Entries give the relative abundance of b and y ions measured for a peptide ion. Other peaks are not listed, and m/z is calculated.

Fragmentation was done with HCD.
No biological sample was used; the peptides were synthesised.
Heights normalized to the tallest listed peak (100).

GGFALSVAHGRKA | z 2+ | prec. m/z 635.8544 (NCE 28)
262.12	43	b3
333.16	52	b4
413.24	20	y8²⁺
431.27	20	y4
446.24	12	b5
469.78	35	y9²⁺
505.30	37	y10²⁺
533.27	12	b6
568.33	47	y5
591.33	56	b12²⁺
639.37	74	y6
738.44	38	y7
825.47	100	y8
938.55	34	y9

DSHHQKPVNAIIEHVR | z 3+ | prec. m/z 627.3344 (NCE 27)
175.12	56	y1
203.07	8	b2
274.19	7	y2
327.19	18	y5²⁺
340.13	33	b3
367.17	6	b6²⁺
383.73	8	y6²⁺
411.25	17	y3
419.25	7	y7²⁺
465.23	37	b8²⁺
476.27	14	y8²⁺
477.18	18	b4
522.25	10	b9²⁺
540.29	54	y4
557.77	52	b10²⁺
574.33	25	y10²⁺
605.24	10	b5
614.32	68	b11²⁺
638.38	14	y11²⁺
653.37	100	y5
702.41	13	y12²⁺
733.34	23	b6
766.46	28	y6
770.94	52	y13²⁺
803.91	8	b14²⁺
837.49	24	y7
839.47	14	y14²⁺
951.54	36	y8
1147.66	11	y10

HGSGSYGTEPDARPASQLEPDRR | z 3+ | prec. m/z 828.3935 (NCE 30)
175.12	59	y1
195.09	40	b2
331.22	30	y2
339.14	11	b4
589.24	10	b6
658.29	10	b13²⁺
698.38	100	y12²⁺
804.42	18	y14²⁺
876.35	35	b9
1076.98	61	b21²⁺
1088.43	54	b11
1145.05	36	y21²⁺
1155.03	52	b22²⁺
1173.56	47	y22²⁺

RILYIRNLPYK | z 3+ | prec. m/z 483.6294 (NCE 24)
147.11	24	y1
270.19	1	b2
310.18	3	y2
383.28	2	b3
407.23	7	y3
408.27	2	b6²⁺
465.29	13	b7²⁺
520.31	1	y4
521.83	49	b8²⁺
546.34	3	b4
570.36	6	b9²⁺
590.35	1	y9²⁺
634.36	1	y5
646.89	2	y10²⁺
651.89	100	b10²⁺

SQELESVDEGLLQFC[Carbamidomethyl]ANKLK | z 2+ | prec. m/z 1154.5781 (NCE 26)
216.10	47	b2
260.20	12	y2
345.14	91	b3
388.29	17	y3
458.22	62	b4
502.33	19	y4
587.27	62	b5
674.30	21	b6
733.40	58	y6
773.37	18	b7
861.45	20	y15²⁺
880.47	88	y7
888.39	50	b8
925.97	17	y16²⁺
982.51	25	y17²⁺
1008.53	100	y8
1047.03	22	y18²⁺
1121.61	85	y9
1187.54	20	b11
1291.72	77	y11
1420.76	68	y12
1535.79	68	y13
1634.86	18	y14
1721.89	19	y15

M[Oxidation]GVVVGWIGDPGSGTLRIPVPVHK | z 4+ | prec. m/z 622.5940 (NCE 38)
147.11	12	y1
205.06	12	b2
284.17	53	y2
304.13	34	b3
383.24	2	y3
403.20	25	b4
480.29	31	y4
486.62	17	y14³⁺
502.27	9	b5
559.29	18	b6
608.88	4	y11²⁺
652.40	6	y12²⁺
676.41	7	y6
680.91	19	y13²⁺
729.43	100	y14²⁺
745.37	22	b7
786.95	4	y15²⁺
789.50	2	y7
815.46	24	y16²⁺
872.00	3	y17²⁺
1303.78	1	y12
1360.81	2	y13
1457.86	1	y14

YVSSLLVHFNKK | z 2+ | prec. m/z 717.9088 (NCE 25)
147.11	25	y1
263.14	58	b2
275.21	8	y2
350.17	14	b3
389.25	13	y3
437.20	5	b4
536.32	24	y4
543.33	14	y9²⁺
550.29	12	b5
586.84	100	y10²⁺
636.38	20	y11²⁺
644.86	7	b11²⁺
663.37	18	b6
673.38	57	y5
762.44	6	b7
772.45	44	y6
885.53	51	y7
899.50	17	b8
998.61	17	y8
1046.57	10	b9
1085.65	15	y9
1160.61	8	b10
1172.68	82	y10
1288.70	12	b11

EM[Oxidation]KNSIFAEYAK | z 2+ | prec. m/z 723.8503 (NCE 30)
147.11	68	y1
218.15	62	y2
277.09	14	b2
381.21	51	y3
510.26	27	y4
519.22	10	b4
581.29	38	y5
585.81	61	y10²⁺
659.33	31	y11²⁺
728.36	100	y6
841.45	37	y7
928.48	55	y8
1042.52	89	y9
1170.62	58	y10